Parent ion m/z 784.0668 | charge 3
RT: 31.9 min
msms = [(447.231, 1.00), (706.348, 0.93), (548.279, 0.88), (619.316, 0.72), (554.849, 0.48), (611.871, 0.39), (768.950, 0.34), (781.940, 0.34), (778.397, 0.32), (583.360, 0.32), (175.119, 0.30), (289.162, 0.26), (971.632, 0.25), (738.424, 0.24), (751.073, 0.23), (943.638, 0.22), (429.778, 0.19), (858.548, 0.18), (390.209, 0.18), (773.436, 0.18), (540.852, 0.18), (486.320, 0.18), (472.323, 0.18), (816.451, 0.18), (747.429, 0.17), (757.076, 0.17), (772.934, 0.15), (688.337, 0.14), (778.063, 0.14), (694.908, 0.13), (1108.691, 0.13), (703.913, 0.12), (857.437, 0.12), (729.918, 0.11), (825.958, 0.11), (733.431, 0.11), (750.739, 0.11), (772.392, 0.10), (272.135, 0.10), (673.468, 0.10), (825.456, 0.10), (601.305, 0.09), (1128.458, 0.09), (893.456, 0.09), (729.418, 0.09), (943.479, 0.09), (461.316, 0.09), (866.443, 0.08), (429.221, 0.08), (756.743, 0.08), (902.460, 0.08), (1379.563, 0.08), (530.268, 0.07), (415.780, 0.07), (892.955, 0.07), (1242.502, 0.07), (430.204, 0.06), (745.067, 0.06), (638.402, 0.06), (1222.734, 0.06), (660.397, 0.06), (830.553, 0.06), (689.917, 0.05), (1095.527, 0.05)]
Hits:
  (+304.21)-RVLGQLHGGPSSC(+47.98)SATGTNR | 0.90
PTMs: a TMTpro tag on the N-terminus and trioxidation on C13
Chemical formula: C88[13C]7H161N31[15N]2O34S
Monoisotopic mass: 2349.1780 Da
Precursor mass error: +0.2 ppm
Share of listed intensity explained: 75%
Cleavages seen: 17 of 19
Source protein: Protease 1 (P15636)
Species: Achromobacter lyticus
Measured neutral mass: 2349.179 Da
Assignments: {"y1": 175.119, "y2-NH3": 272.135, "y2": 289.162, "y3": 390.209, "y4-H2O": 429.221, "b5(2+)": 429.778, "y4-NH3": 430.204, "y4": 447.231, "b1": 461.316, "b6(2+)": 486.320, "y5-H2O": 530.268, "y5": 548.279, "b7(2+)": 554.849, "b8(2+)": 583.360, "y6-H2O": 601.305, "b9(2+)": 611.871, "y6": 619.316, "b10(2+)": 660.397, "b3": 673.468, "y7-H2O": 688.337, "b11-H2O(2+)": 694.908, "b11(2+)": 703.913, "y7": 706.348, "b12-H2O(2+)": 738.424, "b12(2+)": 747.429, "p-H2O(3+)": 778.063, "p-NH3(3+)": 778.397, "a5": 830.553, "b14-H2O(2+)": 857.437, "b5": 858.548, "b14(2+)": 866.443, "b15-H2O(2+)": 892.955, "b15-H2O(2+) isotope": 893.456, "b16-H2O(2+)": 943.479, "a6": 943.638, "b6": 971.632, "b7": 1108.691, "y11": 1128.458, "b9": 1222.734, "y13": 1242.502, "y14": 1379.563}

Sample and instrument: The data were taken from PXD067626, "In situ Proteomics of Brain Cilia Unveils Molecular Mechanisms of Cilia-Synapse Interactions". Sample source (organism): Mus musculus. Protease for the digest: trypsin. Which fragmentation method? HCD.